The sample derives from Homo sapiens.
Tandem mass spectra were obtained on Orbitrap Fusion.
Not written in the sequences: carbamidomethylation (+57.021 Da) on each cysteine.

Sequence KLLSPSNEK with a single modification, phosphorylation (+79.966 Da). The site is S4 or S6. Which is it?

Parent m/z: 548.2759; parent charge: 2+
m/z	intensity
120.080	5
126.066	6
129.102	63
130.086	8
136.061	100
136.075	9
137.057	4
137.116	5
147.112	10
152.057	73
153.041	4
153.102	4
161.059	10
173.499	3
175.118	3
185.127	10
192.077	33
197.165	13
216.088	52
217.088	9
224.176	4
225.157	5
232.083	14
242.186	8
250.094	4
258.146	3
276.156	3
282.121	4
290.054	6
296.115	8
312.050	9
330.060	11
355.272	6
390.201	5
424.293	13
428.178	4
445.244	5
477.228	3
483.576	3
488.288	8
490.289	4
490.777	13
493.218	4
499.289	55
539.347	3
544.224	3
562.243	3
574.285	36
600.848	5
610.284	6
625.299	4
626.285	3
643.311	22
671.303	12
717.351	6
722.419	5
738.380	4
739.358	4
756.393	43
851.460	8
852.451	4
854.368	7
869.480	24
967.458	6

KLLS[Phospho]PSNEK, with S4 as the site. When tested against y4 at 477.228 and y5 at 574.285, the placement at S4 holds and the placement at S6 does not.

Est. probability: 99%
Peak assignments: {"y1-18": 129.102, "precursor-98^2": 499.289, "y7-98": 756.393, "y5": 574.285, "y8-98": 869.480, "y6-98": 643.311, "b4-98": 424.293, "y1": 147.112, "y1-17": 130.086, "b8-98": 851.460, "b2": 242.186, "y7": 854.368, "b3": 355.272, "y8": 967.458, "y3": 390.201, "b2-17": 225.157, "b7-98": 722.419, "internal-PSNE": 428.178, "b8-98 M+1": 852.451, "b2-18": 224.176, "y2": 276.156, "y2-18": 258.146, "y4": 477.228}